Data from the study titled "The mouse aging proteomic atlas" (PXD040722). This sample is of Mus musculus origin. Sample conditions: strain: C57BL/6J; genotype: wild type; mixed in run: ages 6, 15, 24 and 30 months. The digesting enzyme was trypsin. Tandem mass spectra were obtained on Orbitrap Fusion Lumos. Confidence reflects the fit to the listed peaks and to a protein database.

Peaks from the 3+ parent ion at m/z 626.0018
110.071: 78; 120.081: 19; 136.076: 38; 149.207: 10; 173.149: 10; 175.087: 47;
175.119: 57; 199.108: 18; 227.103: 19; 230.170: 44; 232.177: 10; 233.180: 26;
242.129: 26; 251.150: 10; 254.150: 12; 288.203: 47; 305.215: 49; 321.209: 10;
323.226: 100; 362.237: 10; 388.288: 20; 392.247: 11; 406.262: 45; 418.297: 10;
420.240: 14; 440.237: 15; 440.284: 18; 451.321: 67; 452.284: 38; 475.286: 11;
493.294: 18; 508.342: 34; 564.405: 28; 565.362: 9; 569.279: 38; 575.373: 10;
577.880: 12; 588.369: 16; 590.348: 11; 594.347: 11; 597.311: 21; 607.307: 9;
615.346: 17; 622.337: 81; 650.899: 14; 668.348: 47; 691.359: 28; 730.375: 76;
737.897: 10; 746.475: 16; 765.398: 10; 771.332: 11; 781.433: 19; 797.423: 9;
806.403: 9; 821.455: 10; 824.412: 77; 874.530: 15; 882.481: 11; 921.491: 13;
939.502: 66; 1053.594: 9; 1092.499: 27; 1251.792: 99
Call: [+304.2071]-TSEW[+15.9949]IGTIVEQHR (0.45); [+304.2071]-TSEW[+15.9949]IGTLVEQHR (0.45)
Neutral mass: 1874.984 Da
Identified fragments under the best match: immonium H at 110.07 | y1+ at 175.12 | intact tag at 305.22 | b1+ at 406.26 | y3+ at 440.24 | b2-H2O+ at 475.29 | b2+ at 493.29 | y4+ at 569.28 | a3+ at 594.35 | b3+ at 622.34 | y5+ at 668.35 | y6+ at 781.43 | b4-H2O+ at 806.40 | b4+ at 824.41 | y7+ at 882.48 | y8-H2O+ at 921.49 | y8+ at 939.50